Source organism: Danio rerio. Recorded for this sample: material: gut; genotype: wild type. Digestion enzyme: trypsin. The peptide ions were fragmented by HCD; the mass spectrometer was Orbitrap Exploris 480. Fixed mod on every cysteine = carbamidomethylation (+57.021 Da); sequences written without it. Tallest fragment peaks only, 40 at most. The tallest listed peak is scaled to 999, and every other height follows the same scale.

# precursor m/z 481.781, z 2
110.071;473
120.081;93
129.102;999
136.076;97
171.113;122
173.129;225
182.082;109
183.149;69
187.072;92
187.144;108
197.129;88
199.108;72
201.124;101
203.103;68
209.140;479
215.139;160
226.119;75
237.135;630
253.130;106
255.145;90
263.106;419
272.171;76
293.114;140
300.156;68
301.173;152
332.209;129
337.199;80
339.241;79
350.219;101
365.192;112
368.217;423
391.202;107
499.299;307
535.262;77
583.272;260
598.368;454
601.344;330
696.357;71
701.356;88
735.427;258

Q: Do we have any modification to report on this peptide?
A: No modification to report.

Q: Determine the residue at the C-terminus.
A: R (arginine).

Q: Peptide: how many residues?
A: 9 amino acid residues.

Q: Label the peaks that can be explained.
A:
y2 +PR: 272.17
y4 +NL: 499.30
y5 +V: 598.37
y6 +H: 735.43
y6 2+: 368.22
b4: 365.19
y2-NH3: 255.15
a4: 337.20
imm. H: 110.07

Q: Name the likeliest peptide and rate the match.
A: AGVHVNLPR
Confidence in the match: firm